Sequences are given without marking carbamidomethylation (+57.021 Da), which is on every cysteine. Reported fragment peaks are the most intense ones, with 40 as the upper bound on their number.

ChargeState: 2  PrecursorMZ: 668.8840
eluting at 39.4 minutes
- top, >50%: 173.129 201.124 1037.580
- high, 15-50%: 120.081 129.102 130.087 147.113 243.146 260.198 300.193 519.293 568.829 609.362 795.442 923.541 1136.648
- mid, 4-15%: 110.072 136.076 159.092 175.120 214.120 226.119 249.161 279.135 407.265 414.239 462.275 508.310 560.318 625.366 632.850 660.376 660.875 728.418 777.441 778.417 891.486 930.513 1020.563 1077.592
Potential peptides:
1. SLVNKWTTFLK 0.99
Elemental formula: C64H101N15O16 | Calculated monoisotopic mass: 1335.7551 Da | Intensity explained: 91% | Cleavages seen: 10 of 10 | Order taken from the database: none
Fragment annotation:
120.081  F immonium
129.102  y1-H2O+
130.087  y1-NH3+
147.113  y1+
159.092  W immonium
173.129  a2+
201.124  b2+
214.120  int VN
243.146  int NK
260.198  y2+
300.193  b3+
407.265  y3+
414.239  b4+
462.275  y7++
508.310  y4+
519.293  y8++
560.318  y9-NH3++
568.829  y9++
609.362  y5+
625.366  y10++
660.376  p-NH3++
660.875  p-NH3++ M+1
728.418  b6+
778.417  y6-NH3+
795.442  y6+
923.541  y7+
930.513  b8+
1020.563  y8-NH3+
1037.580  y8+
1136.648  y9+

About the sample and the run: Source species: Homo sapiens. Digestion of the proteins employed trypsin. Fragmentation = HCD.